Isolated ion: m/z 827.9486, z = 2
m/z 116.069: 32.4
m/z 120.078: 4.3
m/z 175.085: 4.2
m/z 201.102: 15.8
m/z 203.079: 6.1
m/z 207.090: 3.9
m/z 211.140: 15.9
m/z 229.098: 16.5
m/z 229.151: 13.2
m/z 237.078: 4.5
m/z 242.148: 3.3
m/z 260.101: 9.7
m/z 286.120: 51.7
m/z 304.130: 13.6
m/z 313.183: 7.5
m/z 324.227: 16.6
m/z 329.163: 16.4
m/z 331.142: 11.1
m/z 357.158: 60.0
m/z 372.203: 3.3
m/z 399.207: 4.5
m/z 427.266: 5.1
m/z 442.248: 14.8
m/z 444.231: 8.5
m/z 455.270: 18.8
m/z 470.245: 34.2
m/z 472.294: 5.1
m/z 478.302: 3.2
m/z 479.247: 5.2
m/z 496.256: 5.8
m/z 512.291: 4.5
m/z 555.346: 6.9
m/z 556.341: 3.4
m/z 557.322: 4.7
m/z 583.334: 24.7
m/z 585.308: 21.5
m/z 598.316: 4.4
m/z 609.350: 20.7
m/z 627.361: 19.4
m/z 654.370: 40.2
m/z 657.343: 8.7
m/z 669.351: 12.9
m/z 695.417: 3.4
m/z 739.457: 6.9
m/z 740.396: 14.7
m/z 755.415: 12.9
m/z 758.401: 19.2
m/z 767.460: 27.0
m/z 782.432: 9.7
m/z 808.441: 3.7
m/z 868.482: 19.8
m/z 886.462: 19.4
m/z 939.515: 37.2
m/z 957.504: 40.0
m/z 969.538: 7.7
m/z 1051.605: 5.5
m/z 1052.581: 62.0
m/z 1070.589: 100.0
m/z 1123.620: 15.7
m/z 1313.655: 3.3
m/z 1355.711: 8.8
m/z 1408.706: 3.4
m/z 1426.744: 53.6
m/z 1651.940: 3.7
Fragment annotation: 116.07 is y1, 229.15 is y2, 585.31 is y6, 304.13 is b3, 627.36 is b6, 758.40 is b7, 886.46 is b8, 957.50 is b9, 1070.59 is b10, 1355.71 is b13, 1426.74 is b14, 286.12 is b3-18, 496.26 is b5-18, 609.35 is b6-18, 740.40 is b7-18, 939.52 is b9-18, 1052.58 is b10-18, 1408.71 is b14-18, 175.09 is a2, 242.15 is int. GAL, 324.23 is int. PLL, 331.14 is int. MQA, 357.16 is int. PMGA, 399.21 is int. LPMG, 444.23 is int. LMQA, 455.27 is int. PLLM, 470.25 is int. PMGAL, 583.33 is int. PLLMQ, 654.37 is int. PLLMQA
Likeliest peptide: MATPLLMQALPMGALP (high, 99%)
Modified residues: none | Theoretical neutral mass: 1653.8656 Da | Share of listed intensity explained: 72% | Backbone bonds with an ion: 9 of 15 | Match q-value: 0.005 | Source protein: HLA class II histocompatibility antigen gamma chain (CD74, P04233)

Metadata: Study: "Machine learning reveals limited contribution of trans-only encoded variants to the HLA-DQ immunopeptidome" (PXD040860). The material is from Homo sapiens. The sample: run type: fraction series; strain: IHW09093; material: HLA-homozygous B lymphoblastoid cells; medium: RPMI with 15% fetal bovine serum and sodium pyruvate; extract: HLA-DQ-bound peptides (SPVL3 antibody affinity eluate); fraction: RP-HPLC fraction 29. Prep note: protease digestion skipped. MS instrument: TripleTOF 5600.